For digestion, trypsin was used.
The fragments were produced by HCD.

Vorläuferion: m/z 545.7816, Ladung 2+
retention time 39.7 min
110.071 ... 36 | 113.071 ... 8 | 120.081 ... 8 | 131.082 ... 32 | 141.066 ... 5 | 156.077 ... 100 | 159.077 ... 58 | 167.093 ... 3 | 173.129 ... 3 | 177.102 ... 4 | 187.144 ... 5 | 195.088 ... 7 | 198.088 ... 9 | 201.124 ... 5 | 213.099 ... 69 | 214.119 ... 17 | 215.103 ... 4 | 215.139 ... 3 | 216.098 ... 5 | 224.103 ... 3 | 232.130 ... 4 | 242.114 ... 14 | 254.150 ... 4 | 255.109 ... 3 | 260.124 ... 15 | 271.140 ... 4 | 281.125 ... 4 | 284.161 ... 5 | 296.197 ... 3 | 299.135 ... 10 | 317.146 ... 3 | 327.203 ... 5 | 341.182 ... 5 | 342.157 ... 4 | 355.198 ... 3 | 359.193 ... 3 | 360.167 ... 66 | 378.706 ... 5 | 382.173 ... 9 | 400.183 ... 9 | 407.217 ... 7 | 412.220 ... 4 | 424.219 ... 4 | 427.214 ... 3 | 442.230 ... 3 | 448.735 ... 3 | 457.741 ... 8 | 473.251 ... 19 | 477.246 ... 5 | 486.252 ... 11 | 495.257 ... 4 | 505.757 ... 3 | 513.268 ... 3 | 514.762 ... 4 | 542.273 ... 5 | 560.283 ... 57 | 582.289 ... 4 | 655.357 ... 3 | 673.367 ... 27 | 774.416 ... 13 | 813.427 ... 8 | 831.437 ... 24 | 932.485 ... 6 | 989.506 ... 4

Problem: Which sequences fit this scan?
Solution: TGTGTLSIFGH
Estimated confidence: 0.99

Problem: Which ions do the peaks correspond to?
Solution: 110.071 [imm H]; 120.081 [imm F]; 131.082 [a(2)]; 141.066 [b(2)-H2O]; 156.077 [y(1)]; 159.077 [b(2)]; 173.129 [int. LS-CO]; 187.144 [int. TL-CO]; 195.088 [y(2)-H2O]; 198.088 [int. GTG-H2O]; 201.124 [int. LS]; 213.099 [y(2)]; 215.139 [int. TL]; 216.098 [int. GTG]; 232.130 [a(3)]; 242.114 [b(3)-H2O]; 260.124 [b(3)]; 299.135 [b(4)-H2O]; 317.146 [b(4)]; 342.157 [y(3)-H2O]; 359.193 [int. GTLS]; 360.167 [y(3)]; 378.706 [y(7)-H2O++]; 400.183 [b(5)-H2O]; 407.217 [y(8)-H2O++]; 457.741 [y(9)-H2O++]; 473.251 [y(4)]; 486.252 [y(10)-H2O++]; 495.257 [y(10)++]; 513.268 [b(6)-H2O]; 542.273 [y(5)-H2O]; 560.283 [y(5)]; 655.357 [y(6)-H2O]; 673.367 [y(6)]; 774.416 [y(7)]; 813.427 [y(8)-H2O]; 831.437 [y(8)]; 932.485 [y(9)]; 989.506 [y(10)]

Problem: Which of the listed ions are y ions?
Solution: y1, y2, y3, y4, y5, y6, y7, y8, y9 and y10.

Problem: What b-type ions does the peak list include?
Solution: b2, b3 and b4.

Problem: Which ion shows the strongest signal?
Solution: m/z 156.077 represents y(1), namely the last residue (H), charge 1+.